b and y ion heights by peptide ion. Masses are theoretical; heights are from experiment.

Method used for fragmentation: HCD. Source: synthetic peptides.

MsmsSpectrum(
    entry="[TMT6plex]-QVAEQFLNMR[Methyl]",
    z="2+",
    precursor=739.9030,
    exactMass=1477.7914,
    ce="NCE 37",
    peakList={358.229: (100, "b1"), 189.135: (67, "y1"), 785.435: (61, "b5"), 457.297: (46, "b2"), 1121.577: (40, "y9"), 932.504: (37, "b6"), 1022.509: (37, "y8"), 657.377: (35, "b4"), 528.334: (29, "b3"), 822.429: (19, "y6"), 951.472: (15, "y7"), 1159.631: (15, "b8"), 1045.588: (12, "b7"), 694.370: (9, "y5"), 320.175: (8, "y2"), 434.218: (6, "y3"), 1290.671: (6, "b9"), 547.302: (4, "y4")}
)

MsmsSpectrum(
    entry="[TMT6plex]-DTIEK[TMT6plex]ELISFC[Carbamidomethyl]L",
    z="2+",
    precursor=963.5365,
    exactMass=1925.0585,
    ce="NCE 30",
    peakList={700.924: (100, "b8++"), 644.382: (73, "b7++"), 744.440: (55, "b9++"), 587.840: (38, "b6++"), 292.133: (33, "y2"), 897.989: (32, "b11++"), 345.197: (25, "b1"), 817.974: (25, "b10++"), 688.371: (13, "b4"), 446.245: (8, "b2"), 559.329: (7, "b3"), 1287.756: (7, "b7"), 1400.840: (7, "b8"), 439.201: (6, "y3"), 1174.672: (6, "b6"), 526.233: (4, "y4"), 1238.702: (4, "y8"), 1045.629: (3, "b5"), 1367.744: (3, "y9"), 1487.872: (3, "b9"), 1581.876: (3, "y11"), 639.317: (2, "y5"), 1480.828: (2, "y10"), 1634.941: (1, "b10")}
)

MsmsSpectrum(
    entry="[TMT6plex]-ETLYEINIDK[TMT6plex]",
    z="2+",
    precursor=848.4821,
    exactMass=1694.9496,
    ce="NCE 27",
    peakList={376.276: (100, "y1"), 359.213: (29, "b1"), 865.450: (29, "b5"), 718.430: (27, "y4"), 573.345: (25, "b3"), 1320.688: (25, "b9"), 831.514: (23, "y5"), 491.303: (20, "y2"), 736.408: (20, "b4"), 978.535: (16, "b6"), 1123.620: (16, "y7"), 460.260: (14, "b2"), 960.556: (13, "y6"), 604.387: (8, "y3"), 1092.578: (7, "b7"), 1337.751: (7, "y9"), 1205.661: (6, "b8"), 1236.704: (5, "y8")}
)

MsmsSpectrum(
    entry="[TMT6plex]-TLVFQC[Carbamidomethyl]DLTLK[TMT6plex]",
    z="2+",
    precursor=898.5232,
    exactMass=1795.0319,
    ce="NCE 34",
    peakList={543.370: (100, "b3"), 444.302: (87, "b2"), 376.276: (82, "y1"), 703.492: (55, "y4"), 331.218: (54, "b1"), 818.497: (40, "b5"), 1253.676: (36, "y8"), 489.360: (35, "y2"), 690.439: (35, "b4"), 1093.555: (32, "b7"), 978.549: (31, "y6"), 590.407: (30, "y3"), 1106.608: (19, "y7"), 1352.745: (13, "y9"), 1307.687: (9, "b9"), 1206.639: (8, "b8"), 1465.829: (8, "y10"), 1420.771: (3, "b10")}
)

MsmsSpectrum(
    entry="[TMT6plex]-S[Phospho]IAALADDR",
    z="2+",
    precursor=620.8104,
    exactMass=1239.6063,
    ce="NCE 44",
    peakList={290.146: (100, "y2"), 175.119: (87, "y1"), 397.169: (8, "b1"), 652.327: (6, "b4"), 731.368: (5, "y7"), 660.331: (4, "y6"), 405.173: (3, "y3"), 476.210: (3, "y4"), 589.294: (3, "y5"), 844.452: (3, "y8")}
)

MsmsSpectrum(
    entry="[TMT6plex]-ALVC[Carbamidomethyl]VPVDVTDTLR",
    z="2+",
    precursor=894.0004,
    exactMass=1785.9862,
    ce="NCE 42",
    peakList={301.207: (100, "b1"), 414.291: (80, "b2"), 389.251: (73, "y3"), 175.119: (56, "y1"), 673.390: (44, "b4"), 513.360: (42, "b3"), 704.394: (36, "y6"), 772.459: (19, "b5"), 1015.542: (14, "y9"), 288.203: (10, "y2"), 504.278: (6, "y4"), 1083.607: (4, "b8"), 1274.641: (4, "y11"), 605.325: (3, "y5"), 819.421: (3, "y7"), 1373.709: (3, "y12"), 1114.610: (2, "y10"), 1486.793: (2, "y13"), 918.489: (1, "y8")}
)

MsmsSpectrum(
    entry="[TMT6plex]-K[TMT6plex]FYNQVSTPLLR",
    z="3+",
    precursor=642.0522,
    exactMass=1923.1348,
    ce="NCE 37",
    peakList={570.334: (100, "b5++"), 175.119: (74, "y1"), 686.420: (74, "y6"), 506.305: (52, "b4++"), 619.869: (48, "b6++"), 785.488: (45, "y7"), 663.385: (42, "b7++"), 713.908: (42, "b8++"), 498.340: (32, "y4"), 1027.589: (32, "y9"), 449.284: (29, "b3++"), 367.752: (23, "b2++"), 913.547: (23, "y8"), 1337.721: (23, "y11"), 294.218: (19, "b1++"), 875.519: (19, "b11++"), 1011.603: (16, "b4"), 599.388: (13, "y5"), 818.977: (13, "b10++"), 1190.653: (13, "y10"), 587.428: (10, "b1"), 897.560: (10, "b3"), 288.203: (6, "y2"), 734.497: (6, "b2"), 1139.661: (6, "b5"), 1325.762: (3, "b7")}
)

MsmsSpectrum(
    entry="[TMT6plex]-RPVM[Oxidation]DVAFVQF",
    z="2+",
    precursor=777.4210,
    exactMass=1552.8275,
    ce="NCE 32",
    peakList={581.318: (100, "b8++"), 630.852: (57, "b9++"), 694.882: (48, "b10++"), 507.784: (42, "b7++"), 1161.629: (34, "b8"), 1260.697: (32, "b9"), 1014.560: (23, "b7"), 422.731: (22, "b5++"), 294.145: (19, "y2"), 844.455: (13, "b5"), 472.265: (12, "b6++"), 386.271: (8, "b1"), 166.086: (7, "y1"), 943.523: (6, "b6"), 393.213: (4, "y3"), 582.393: (2, "b3"), 1388.756: (2, "b10"), 540.282: (1, "y4"), 729.428: (1, "b4")}
)

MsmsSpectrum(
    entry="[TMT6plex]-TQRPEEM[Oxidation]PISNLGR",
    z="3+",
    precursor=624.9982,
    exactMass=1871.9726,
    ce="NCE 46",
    peakList={175.119: (100, "y1"), 756.436: (95, "y7"), 485.761: (73, "b6++"), 546.299: (71, "y5"), 421.240: (64, "b5++"), 459.267: (55, "y4"), 331.218: (48, "b1"), 659.383: (30, "y6"), 308.192: (25, "b3++"), 232.140: (22, "y2"), 559.279: (19, "b7++"), 345.224: (16, "y3"), 970.516: (11, "b6"), 841.473: (9, "b5"), 615.378: (8, "b3"), 356.719: (5, "b4++"), 664.348: (2, "b9++")}
)

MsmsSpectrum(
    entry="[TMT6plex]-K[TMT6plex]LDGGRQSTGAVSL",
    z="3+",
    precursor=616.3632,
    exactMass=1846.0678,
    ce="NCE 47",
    peakList={132.102: (100, "y1"), 408.273: (90, "b3++"), 219.134: (83, "y2"), 729.925: (32, "b10++"), 543.345: (28, "b6++"), 815.539: (26, "b3"), 294.218: (19, "b1++"), 587.428: (17, "b1"), 465.295: (16, "b5++"), 1032.543: (10, "y11"), 436.784: (9, "b4++"), 350.760: (8, "b2++"), 701.414: (7, "b9++"), 650.891: (6, "b8++"), 765.444: (5, "b11++"), 929.582: (4, "b5"), 700.512: (3, "b2"), 607.375: (2, "b7++"), 1147.570: (2, "y12"), 1260.654: (2, "y13")}
)

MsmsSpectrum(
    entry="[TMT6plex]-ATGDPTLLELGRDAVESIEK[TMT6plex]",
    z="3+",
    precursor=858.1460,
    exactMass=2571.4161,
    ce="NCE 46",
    peakList={574.303: (100, "b4"), 376.276: (36, "y1"), 301.207: (32, "b1"), 772.404: (19, "b6"), 505.318: (16, "y2"), 885.488: (13, "b7"), 705.434: (11, "y4"), 402.255: (10, "b2"), 459.276: (9, "b3"), 834.477: (7, "y5"), 618.402: (5, "y3"), 998.572: (5, "b8"), 1000.067: (5, "y16++"), 1004.583: (5, "y7"), 1127.615: (5, "b9"), 933.545: (4, "y6"), 671.356: (3, "b5"), 784.928: (3, "b13++"), 723.412: (2, "y11++"), 951.541: (2, "y15++"), 1119.609: (2, "y8")}
)

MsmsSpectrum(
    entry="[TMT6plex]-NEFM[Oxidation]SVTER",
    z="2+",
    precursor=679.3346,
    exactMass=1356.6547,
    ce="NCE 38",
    peakList={175.119: (100, "y1"), 473.256: (49, "b2"), 344.213: (31, "b1"), 620.324: (31, "b3"), 591.310: (18, "y5"), 504.278: (15, "y4"), 304.162: (10, "y2"), 854.392: (9, "b5"), 405.209: (8, "y3"), 767.360: (8, "b4"), 953.460: (5, "b6")}
)

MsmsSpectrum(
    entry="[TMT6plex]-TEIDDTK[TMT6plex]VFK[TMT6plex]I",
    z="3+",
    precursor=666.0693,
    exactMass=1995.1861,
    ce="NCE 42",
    peakList={803.398: (100, "b5"), 597.405: (96, "y6++"), 460.260: (91, "b2"), 688.371: (70, "b4"), 636.428: (68, "y3"), 331.218: (46, "b1"), 489.360: (45, "y2"), 631.356: (34, "b7++"), 654.918: (33, "y7++"), 735.497: (30, "y4"), 680.890: (21, "b8++"), 573.345: (19, "b3"), 754.424: (18, "b9++"), 712.432: (17, "y8++"), 768.974: (13, "y9++"), 904.446: (13, "b6"), 546.881: (9, "y5++")}
)